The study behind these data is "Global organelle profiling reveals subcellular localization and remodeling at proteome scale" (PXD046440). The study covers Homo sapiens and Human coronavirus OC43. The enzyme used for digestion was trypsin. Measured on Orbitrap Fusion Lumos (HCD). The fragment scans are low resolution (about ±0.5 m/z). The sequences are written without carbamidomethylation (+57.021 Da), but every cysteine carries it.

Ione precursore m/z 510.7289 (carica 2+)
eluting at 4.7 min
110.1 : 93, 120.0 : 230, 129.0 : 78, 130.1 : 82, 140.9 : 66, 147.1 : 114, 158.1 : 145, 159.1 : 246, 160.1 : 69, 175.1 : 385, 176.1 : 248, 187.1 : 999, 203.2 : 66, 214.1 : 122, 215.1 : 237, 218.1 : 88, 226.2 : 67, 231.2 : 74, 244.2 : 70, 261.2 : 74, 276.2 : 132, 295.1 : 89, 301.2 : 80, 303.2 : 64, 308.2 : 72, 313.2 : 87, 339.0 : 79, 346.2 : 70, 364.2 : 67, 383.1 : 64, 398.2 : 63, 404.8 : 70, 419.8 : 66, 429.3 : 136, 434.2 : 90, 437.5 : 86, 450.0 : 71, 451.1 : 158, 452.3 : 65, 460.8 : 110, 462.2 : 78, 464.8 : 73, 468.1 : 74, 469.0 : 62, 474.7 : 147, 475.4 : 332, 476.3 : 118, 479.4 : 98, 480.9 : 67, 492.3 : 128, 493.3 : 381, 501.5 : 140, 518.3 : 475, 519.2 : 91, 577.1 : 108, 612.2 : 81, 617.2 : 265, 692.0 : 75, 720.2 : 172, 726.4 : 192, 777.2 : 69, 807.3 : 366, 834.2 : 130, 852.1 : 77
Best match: DAGCVSQQR, 99%
Mods: only the fixed ones; Source protein: 5-taurinomethyluridine-[tRNA] synthase subunit MTO1, mitochondrial (MTO1, Q9Y2Z2); Residues: 517-525; Stretches of unproven order: D1-A2, S6-Q7
Ions assigned: 158.1 y(1)-NH3 | 159.1 a(2) | 175.1 y(1) | 187.1 b(2) | 226.2 b(3)-H2O | 244.2 b(3) | 303.2 y(2) | 501.5 p-H2O 2+ | 518.3 y(4) | 519.2 y(4) M+1 | 617.2 y(5) | 834.2 y(7)